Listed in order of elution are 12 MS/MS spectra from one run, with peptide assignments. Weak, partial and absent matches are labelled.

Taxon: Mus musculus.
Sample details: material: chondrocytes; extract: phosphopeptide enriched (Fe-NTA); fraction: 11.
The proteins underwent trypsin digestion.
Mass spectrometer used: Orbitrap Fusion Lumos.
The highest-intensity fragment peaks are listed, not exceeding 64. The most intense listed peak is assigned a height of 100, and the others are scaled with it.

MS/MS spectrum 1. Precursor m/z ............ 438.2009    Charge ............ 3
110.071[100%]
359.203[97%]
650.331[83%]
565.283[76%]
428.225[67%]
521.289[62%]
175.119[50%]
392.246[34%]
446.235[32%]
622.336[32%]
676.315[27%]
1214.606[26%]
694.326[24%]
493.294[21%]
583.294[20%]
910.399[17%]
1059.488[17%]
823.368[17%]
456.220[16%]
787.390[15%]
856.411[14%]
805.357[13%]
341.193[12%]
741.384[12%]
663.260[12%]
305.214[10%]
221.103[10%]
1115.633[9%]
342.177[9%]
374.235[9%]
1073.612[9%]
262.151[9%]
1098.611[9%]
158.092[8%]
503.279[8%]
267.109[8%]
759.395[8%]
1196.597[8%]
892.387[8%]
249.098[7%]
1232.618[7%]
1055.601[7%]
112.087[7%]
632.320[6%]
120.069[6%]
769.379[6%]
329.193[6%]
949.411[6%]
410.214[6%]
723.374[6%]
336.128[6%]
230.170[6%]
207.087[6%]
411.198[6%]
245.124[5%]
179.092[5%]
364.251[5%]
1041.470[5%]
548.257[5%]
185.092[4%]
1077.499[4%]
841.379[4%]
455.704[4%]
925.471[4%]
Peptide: [TMTpro]-SEEHS[Phospho]PSR
Confidence in the match: 99%
Chemical formula: C44[13C]7H83N14[15N]2O22P
Precursor error: +2.1 ppm
Observed mass: 1311.581 Da
Ions assigned:
110.071,Imm-H
112.087,Imm-R-NH3
158.092,y1-NH3
175.119,y1
185.092,int(PS)
245.124,y2-NH3
249.098,int(EH-H2O)
262.151,y2
267.109,int(EH)
305.214,tag ion
341.193,y3-H2O
342.177,y3-NH3
359.203,y3
364.251,a1
392.246,b1
428.225,y4-H3PO4
493.294,a2
503.279,b2-H2O
521.289,b2
565.283,y5-H3PO4
622.336,a3
632.320,b3-H2O
650.331,b3
663.260,y5
694.326,y6-H3PO4
759.395,a4
769.379,b4-H2O
787.390,b4
823.368,y7-H3PO4
856.411,b5-H3PO4

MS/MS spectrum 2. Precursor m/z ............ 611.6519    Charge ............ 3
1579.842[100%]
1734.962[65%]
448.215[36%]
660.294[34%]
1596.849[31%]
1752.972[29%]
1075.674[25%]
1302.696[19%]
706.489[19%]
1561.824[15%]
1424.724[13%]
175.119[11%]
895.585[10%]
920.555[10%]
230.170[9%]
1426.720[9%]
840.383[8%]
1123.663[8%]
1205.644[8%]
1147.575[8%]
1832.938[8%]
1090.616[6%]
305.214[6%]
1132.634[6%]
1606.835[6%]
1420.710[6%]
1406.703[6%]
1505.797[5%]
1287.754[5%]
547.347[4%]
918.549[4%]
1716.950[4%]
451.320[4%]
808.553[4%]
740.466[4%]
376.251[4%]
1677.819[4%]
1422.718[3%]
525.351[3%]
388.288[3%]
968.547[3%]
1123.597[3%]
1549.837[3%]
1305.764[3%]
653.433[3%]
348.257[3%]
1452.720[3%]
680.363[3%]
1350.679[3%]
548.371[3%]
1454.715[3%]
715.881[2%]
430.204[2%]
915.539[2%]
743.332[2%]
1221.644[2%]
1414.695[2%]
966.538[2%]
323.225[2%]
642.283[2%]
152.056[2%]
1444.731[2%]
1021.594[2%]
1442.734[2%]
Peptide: [TMTpro]-AK[TMTpro]SPT[Phospho]PDGSER
Confidence in the match: 99%
Chemical formula: C62[13C]14H128N17[15N]4O28P
Precursor error: +0.7 ppm
Protein's organism: Mus musculus
Observed mass: 1831.934 Da
Ions assigned:
175.119,y1
305.214,tag ion
348.257,a1
376.251,b1
430.204,y4-H2O
448.215,y4
642.283,y6-H2O
660.294,y6
680.363,y10-H3PO4 2+
743.332,y7-H3PO4
808.553,b2
840.383,y8-H3PO4
895.585,b3
1075.674,b5-H3PO4
1287.754,b7-H3PO4
1832.938,precursor

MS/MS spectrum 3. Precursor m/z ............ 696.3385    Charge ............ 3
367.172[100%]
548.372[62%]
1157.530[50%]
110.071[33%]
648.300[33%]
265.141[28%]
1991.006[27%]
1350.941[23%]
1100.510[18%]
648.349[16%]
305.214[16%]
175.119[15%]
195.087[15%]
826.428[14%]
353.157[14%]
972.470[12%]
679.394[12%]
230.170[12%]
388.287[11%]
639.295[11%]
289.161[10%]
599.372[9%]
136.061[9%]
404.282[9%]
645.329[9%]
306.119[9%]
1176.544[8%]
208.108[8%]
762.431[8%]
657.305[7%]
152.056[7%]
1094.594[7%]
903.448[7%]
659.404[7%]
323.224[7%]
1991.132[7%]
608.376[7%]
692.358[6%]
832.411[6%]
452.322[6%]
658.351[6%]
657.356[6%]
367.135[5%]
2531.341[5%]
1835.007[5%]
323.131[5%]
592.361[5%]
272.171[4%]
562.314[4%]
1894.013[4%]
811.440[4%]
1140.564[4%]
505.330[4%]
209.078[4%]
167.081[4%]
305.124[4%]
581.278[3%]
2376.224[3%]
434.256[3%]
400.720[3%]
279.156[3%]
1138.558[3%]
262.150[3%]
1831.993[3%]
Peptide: [TMTpro]-VTSSM[Oxidation]SS[Phospho]PSM[Oxidation]QPK[TMTpro]
Confidence in the match: 65%
Lower-ranked matches: [TMTpro]-VTSSM[Oxidation]S[Phospho]SPSM[Oxidation]QPK[TMTpro], probability 20%; [TMTpro]-VTSSM[Oxidation]SSPS[Phospho]M[Oxidation]QPK[TMTpro], probability 15%
Protein's organism: Mus musculus
Observed mass: 2085.994 Da
Ions assigned (top candidate):
305.214,tag ion
404.282,b1
505.330,b2
548.372,y2
592.361,b3
659.404,y3-NH3
679.394,b4
762.431,b5-CH4SO
826.428,b5
1157.530,y7-NH3

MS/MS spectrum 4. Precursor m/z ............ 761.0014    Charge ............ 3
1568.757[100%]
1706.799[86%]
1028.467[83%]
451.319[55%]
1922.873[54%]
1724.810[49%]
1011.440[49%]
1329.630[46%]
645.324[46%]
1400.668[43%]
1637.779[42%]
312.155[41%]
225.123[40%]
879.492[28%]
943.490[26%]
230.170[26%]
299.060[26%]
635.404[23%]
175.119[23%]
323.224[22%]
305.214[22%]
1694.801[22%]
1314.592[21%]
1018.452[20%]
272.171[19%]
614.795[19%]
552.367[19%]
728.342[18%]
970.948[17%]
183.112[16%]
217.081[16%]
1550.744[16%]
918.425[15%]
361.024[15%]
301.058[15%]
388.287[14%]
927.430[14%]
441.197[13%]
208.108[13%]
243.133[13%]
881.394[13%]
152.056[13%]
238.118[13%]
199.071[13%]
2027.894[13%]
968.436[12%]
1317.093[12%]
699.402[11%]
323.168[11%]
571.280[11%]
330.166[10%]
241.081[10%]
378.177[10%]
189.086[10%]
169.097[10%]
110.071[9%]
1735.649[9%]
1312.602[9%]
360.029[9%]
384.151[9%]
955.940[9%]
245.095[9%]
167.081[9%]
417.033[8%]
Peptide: [Acetyl]-SISESS[Phospho]PAATSLPNGDC[Carbamidomethyl]GRPR
Confidence in the match: 90%
Lower-ranked matches: [Acetyl]-SISES[Phospho]SPAATSLPNGDC[Carbamidomethyl]GRPR, probability 5%
Chemical formula: C88H146N29O38PS
Precursor error: -0.8 ppm
Protein's organism: Mus musculus
Observed mass: 2279.982 Da
Ions assigned (top candidate):
169.097,int(PA)
175.119,y1
189.086,int(TS)
199.071,int(SE-H2O)
217.081,int(SE)
225.123,b2-H2O
243.133,b2
272.171,y2
312.155,b3-H2O
323.168,y5 2+
330.166,b3
384.151,int(PNGD)
441.197,b4-H2O
571.280,y10 2+
614.795,y11 2+
645.324,y5
728.342,precursor-H3PO4 3+
927.430,y18-H3PO4 2+
970.948,y19-H3PO4 2+
1011.440,y9-NH3
1028.467,y9
1312.602,y12-NH3
1329.630,y12
1400.668,y13
1550.744,y15-H2O
1568.757,y15
1637.779,y16-H3PO4
1724.810,y17-H3PO4

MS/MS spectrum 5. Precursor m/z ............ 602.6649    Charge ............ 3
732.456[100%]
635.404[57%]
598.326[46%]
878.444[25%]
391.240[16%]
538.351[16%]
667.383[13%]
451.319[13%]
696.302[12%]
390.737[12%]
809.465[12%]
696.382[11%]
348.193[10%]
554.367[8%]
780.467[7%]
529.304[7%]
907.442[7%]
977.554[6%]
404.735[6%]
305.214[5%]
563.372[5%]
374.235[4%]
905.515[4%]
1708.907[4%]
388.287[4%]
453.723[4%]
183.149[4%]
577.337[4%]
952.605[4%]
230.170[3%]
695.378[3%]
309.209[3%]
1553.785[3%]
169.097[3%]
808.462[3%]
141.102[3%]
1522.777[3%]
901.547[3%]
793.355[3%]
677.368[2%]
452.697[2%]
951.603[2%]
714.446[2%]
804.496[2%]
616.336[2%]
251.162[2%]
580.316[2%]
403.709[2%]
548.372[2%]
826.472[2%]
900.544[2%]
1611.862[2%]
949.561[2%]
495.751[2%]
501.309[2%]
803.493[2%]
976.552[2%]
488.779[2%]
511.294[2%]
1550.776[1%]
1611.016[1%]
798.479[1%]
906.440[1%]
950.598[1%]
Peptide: [TMTpro]-SHS[Phospho]PLPAPPSK[TMTpro]
Confidence in the match: 98%
Chemical formula: C66[13C]14H131N16[15N]4O24P
Precursor error: -0.3 ppm
Protein's organism: Mus musculus
Observed mass: 1804.973 Da
Ions assigned:
141.102,int(PA-CO)
169.097,int(PA)
305.214,tag ion
348.193,b4-H3PO4 2+
404.735,b5-H3PO4 2+
451.319,y1
453.723,b5 2+
488.779,b7-H3PO4 2+
501.309,a2
511.294,b2-H2O
529.304,b2
538.351,y2
598.326,b3-H3PO4
635.404,y3
695.378,b4-H3PO4
696.302,b3
714.446,y4-H2O
732.456,y4
793.355,b4
803.493,y5
808.462,b5-H3PO4
878.444,a5
900.544,y6
905.515,b6-H3PO4
906.440,b5
976.552,b7-H3PO4

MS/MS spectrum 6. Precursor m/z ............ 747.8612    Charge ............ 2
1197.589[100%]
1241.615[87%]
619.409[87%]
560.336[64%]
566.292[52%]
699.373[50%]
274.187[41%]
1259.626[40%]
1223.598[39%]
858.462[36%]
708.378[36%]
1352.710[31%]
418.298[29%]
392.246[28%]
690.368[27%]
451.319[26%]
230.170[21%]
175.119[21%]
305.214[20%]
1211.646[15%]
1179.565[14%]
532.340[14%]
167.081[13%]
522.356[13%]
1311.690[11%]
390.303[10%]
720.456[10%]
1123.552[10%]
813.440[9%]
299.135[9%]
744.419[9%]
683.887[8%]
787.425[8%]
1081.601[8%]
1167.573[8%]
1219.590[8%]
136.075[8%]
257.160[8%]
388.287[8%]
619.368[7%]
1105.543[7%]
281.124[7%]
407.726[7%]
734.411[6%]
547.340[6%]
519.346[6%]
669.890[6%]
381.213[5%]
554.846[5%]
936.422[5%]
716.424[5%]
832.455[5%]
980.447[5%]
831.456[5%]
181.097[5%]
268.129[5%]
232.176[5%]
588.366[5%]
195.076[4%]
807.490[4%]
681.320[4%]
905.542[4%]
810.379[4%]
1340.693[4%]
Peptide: [TMTpro]-LTS[Phospho]QDYEVR
Confidence in the match: 98%
Chemical formula: C55[13C]7H101N14[15N]2O24P
Precursor error: -0.6 ppm
Protein's organism: Mus musculus
Observed mass: 1493.708 Da
Ions assigned:
136.075,Imm-Y
175.119,y1
257.160,y2-NH3
274.187,y2
305.214,tag ion
390.303,a1
418.298,b1
519.346,b2
566.292,y4
588.366,b3-H3PO4
681.320,y5
716.424,b4-H3PO4
831.456,b5-H3PO4
832.455,b5-H3PO4 isotope
1123.552,b7-H3PO4

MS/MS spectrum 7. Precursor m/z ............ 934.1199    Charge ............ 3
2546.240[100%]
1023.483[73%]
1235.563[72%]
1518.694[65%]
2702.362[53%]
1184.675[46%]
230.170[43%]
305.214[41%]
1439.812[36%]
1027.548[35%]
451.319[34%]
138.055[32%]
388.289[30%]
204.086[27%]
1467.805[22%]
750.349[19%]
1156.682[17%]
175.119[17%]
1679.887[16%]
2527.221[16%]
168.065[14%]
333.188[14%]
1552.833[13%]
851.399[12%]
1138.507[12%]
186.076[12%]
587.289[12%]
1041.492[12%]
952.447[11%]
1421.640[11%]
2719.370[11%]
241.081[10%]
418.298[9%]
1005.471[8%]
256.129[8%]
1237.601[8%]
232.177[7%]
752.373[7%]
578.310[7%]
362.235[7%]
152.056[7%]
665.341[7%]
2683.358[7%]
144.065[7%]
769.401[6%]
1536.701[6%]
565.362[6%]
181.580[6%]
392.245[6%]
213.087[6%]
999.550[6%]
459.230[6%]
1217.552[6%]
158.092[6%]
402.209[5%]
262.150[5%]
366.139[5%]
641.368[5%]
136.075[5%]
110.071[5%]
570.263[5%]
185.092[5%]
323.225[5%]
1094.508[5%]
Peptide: [TMTpro]-GSESSK[TMTpro]PWPDATTYGAGS[Phospho]ASR
Confidence in the match: 99%
Chemical formula: C105[13C]14H185N28[15N]4O43P
Precursor error: +0.6 ppm
Protein's organism: Mus musculus
Observed mass: 2799.338 Da
Ions assigned:
136.075,Imm-Y
158.092,y1-NH3
175.119,y1
185.092,int(PD-CO)
213.087,int(PD)
262.150,y2
305.214,tag ion
333.188,y3
362.235,b1
402.209,y4-H3PO4
459.230,y5-H3PO4
578.310,b3
587.289,y7-H3PO4
641.368,b7 2+
665.341,b4
750.349,y8-H3PO4
752.373,b5
851.399,y9-H3PO4
952.447,y10-H3PO4
1023.483,y11-H3PO4
1138.507,y12-H3PO4
1156.682,a6
1184.675,b6
1235.563,y13-H3PO4
1421.640,y14-H3PO4
1439.812,a8
1467.805,b8
1518.694,y15-H3PO4
1679.887,b10

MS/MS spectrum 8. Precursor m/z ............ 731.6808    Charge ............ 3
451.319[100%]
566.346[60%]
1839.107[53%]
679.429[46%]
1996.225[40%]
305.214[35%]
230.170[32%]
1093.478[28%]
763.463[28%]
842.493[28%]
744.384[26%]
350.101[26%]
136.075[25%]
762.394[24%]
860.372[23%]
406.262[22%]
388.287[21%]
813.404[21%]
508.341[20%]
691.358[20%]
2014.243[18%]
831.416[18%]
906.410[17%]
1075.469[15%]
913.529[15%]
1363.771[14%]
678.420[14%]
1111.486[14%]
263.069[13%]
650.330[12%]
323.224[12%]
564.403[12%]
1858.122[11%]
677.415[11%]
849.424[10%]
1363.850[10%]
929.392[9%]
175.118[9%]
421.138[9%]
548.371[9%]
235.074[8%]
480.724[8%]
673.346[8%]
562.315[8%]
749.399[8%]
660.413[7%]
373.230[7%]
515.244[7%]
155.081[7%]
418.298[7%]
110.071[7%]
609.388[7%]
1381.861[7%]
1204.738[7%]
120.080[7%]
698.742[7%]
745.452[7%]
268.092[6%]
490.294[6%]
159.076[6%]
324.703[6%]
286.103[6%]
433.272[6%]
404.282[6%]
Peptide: [TMTpro]-TSS[Phospho]EASM[Oxidation]DAAYLDK[TMTpro]
Confidence in the match: 60%
Lower-ranked matches: [TMTpro]-TS[Phospho]SEASM[Oxidation]DAAYLDK[TMTpro], probability 40%
Protein's organism: Mus musculus
Observed mass: 2192.021 Da
Ions assigned (top candidate):
136.075,Imm-Y
305.214,tag ion
350.101,int(SM[Oxidation]D)
406.262,b1
421.138,int(ASM[Oxidation]D)
451.319,y1
562.315,b3-H3PO4
566.346,y2
679.429,y3
691.358,b4-H3PO4
762.394,b5-H3PO4
842.493,y4
849.424,b6-H3PO4
860.372,b5
913.529,y5
929.392,b6-H2O
1111.486,b8-H3PO4

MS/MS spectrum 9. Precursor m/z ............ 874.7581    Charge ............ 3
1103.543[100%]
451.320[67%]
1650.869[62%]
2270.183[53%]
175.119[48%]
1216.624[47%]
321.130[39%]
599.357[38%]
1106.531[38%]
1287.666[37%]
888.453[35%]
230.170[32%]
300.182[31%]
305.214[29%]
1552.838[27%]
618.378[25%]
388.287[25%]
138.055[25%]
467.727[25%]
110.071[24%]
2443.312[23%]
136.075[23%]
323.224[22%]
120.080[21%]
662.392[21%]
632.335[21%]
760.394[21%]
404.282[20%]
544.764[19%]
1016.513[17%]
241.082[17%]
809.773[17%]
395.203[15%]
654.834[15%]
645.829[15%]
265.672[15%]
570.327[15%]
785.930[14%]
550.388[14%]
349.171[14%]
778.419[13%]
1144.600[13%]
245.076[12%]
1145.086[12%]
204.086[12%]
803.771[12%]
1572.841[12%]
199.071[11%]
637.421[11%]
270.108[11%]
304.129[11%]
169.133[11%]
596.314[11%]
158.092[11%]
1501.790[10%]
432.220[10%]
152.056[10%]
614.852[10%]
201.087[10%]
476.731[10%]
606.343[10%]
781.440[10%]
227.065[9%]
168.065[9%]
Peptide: [TMTpro]-S[Phospho]RS[Phospho]PGTATLALSQQQSLQER
Confidence in the match: 98%
Chemical formula: C96[13C]7H179N31[15N]2O42P2
Precursor error: -0.4 ppm
Protein's organism: Mus musculus
Observed mass: 2621.252 Da
Ions assigned:
158.092,y1-NH3
175.119,y1
265.672,b2-H3PO4 2+
305.214,tag ion
349.171,b3-H3PO4 2+
432.220,y3
476.731,b6-H3PO4 2+
632.335,y5
654.834,b10-H3PO4 2+
760.394,y6
888.453,y7
1016.513,y8
1103.543,y9
1216.624,y10
1287.666,y11
1501.790,y13
1572.841,y14

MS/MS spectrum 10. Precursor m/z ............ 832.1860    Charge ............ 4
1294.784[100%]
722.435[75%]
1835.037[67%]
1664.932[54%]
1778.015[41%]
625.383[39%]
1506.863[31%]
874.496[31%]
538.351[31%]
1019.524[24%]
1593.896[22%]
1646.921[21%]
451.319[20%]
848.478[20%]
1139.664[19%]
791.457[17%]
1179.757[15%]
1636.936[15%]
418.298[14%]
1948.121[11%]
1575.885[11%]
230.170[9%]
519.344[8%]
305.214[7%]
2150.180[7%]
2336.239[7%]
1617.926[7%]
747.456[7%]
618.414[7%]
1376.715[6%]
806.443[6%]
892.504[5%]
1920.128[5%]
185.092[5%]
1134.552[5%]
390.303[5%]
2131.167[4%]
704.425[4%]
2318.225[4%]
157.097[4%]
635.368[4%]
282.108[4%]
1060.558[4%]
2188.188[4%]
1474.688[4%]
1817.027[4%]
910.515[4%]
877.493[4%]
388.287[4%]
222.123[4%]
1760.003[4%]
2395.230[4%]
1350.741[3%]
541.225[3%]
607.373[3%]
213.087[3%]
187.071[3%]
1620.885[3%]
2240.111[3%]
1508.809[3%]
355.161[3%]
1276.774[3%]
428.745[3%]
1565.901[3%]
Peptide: [TMTpro]-ITVEK[TMTpro]DPDSALGISDGETS[Phospho]PSSK[TMTpro]
Confidence in the match: 95%
Chemical formula: C121[13C]21H237N28[15N]6O53P
Precursor error: -0.3 ppm
Protein's organism: Mus musculus
Observed mass: 3324.715 Da
Ions assigned:
157.097,int(PS-CO)
185.092,int(PS)
187.071,int(GE)
213.087,int(DP)
305.214,tag ion
390.303,a1
418.298,b1
451.319,y1
519.344,b2
538.351,y2
607.373,y3-H2O
618.414,b3
625.383,y3
704.425,y4-H2O
722.435,y4
747.456,b4
791.457,y5-H3PO4
892.504,y6-H3PO4
1179.757,b5
1276.774,b6-H2O
1294.784,b6
1506.863,b8
1565.901,a9
1575.885,b9-H2O
1593.896,b9
1636.936,a10
1646.921,b10-H2O
1664.932,b10
1760.003,b11-H2O
1778.015,b11
1817.027,b12-H2O
1835.037,b12
1920.128,a13
1948.121,b13
2150.180,b15
2318.225,b17-H2O
2336.239,b17

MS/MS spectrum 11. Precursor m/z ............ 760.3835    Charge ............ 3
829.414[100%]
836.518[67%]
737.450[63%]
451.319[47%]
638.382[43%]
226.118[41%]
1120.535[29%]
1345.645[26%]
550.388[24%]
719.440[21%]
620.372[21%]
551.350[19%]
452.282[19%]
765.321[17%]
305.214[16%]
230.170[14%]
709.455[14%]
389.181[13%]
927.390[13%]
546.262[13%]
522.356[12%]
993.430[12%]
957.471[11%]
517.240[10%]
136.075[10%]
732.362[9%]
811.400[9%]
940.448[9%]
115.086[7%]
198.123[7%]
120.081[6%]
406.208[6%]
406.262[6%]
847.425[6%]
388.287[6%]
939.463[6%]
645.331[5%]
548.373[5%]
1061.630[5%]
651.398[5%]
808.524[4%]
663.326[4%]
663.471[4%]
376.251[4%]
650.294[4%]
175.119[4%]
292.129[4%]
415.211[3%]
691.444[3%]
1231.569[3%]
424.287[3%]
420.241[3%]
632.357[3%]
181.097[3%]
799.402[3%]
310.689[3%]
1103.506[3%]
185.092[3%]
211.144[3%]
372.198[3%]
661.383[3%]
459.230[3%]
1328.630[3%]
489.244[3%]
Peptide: [TMTpro]-FVSVVPQYQPSVSSAGS[Phospho]R
Confidence in the match: 55%
Lower-ranked matches: [TMTpro]-FVSVVPQYQPSVSS[Phospho]AGSR, probability 35%; [TMTpro]-FVSVVPQYQPSVS[Phospho]SAGSR, probability 5%
Protein's organism: Mus musculus
Observed mass: 2278.129 Da
Ions assigned (top candidate):
120.081,Imm-F
136.075,Imm-Y
175.119,y1
185.092,int(PS)
198.123,int(PQ-CO)
226.118,int(PQ)
292.129,int(QY)
305.214,tag ion
372.198,y4-H3PO4
389.181,int(PQY)
415.211,y9-H3PO4 2+
424.287,a1
452.282,b1
459.230,y5-H3PO4
517.240,int(PQYQ)
546.262,y6-H3PO4
551.350,b2
620.372,b3-H2O
638.382,b3
645.331,y7-H3PO4
709.455,a4
719.440,b4-H2O
732.362,y8-H3PO4
737.450,b4
808.524,a5
829.414,y9-H3PO4
836.518,b5
927.390,y9
957.471,y10-H3PO4
1061.630,b7
1120.535,y11-H3PO4
1345.645,y13-H3PO4

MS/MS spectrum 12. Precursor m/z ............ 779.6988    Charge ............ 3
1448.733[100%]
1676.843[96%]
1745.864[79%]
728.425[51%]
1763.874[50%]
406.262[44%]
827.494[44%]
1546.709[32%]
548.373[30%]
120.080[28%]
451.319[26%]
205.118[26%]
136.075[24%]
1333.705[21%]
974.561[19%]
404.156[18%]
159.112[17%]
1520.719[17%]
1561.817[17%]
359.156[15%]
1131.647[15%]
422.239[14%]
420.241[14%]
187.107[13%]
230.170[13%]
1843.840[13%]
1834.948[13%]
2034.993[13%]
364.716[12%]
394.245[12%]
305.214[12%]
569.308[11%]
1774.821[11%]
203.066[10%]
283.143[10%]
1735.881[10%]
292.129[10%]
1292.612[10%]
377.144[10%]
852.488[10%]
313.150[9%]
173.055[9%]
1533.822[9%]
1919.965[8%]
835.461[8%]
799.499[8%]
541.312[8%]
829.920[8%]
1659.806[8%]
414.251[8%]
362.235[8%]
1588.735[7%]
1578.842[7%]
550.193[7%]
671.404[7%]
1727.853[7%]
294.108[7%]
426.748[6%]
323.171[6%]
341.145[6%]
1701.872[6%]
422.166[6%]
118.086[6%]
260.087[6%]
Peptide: [TMTpro]-DLYRPLS[Phospho]SDDLDSVGDSV
Confidence in the match: 60%
Lower-ranked matches: [TMTpro]-DLYRPLSS[Phospho]DDLDSVGDSV, probability 40%
Protein's organism: Mus musculus
Observed mass: 2336.075 Da
Ions assigned (top candidate):
118.086,y1
136.075,Imm-Y
173.055,int(GD)
187.107,y2-H2O
203.066,int(SD)
205.118,y2
260.087,int(GDS)
305.214,tag ion
359.156,y4-H2O
420.241,b1
426.748,b4 2+
835.461,b4-NH3
852.488,b4
1131.647,b7-H3PO4
1333.705,b9-H3PO4
1448.733,b10-H3PO4
1546.709,b10
1561.817,b11-H3PO4
1659.806,b11
1676.843,b12-H3PO4
1763.874,b13-H3PO4
1774.821,b12
1843.840,b13-H2O
1919.965,b15-H3PO4
2034.993,b16-H3PO4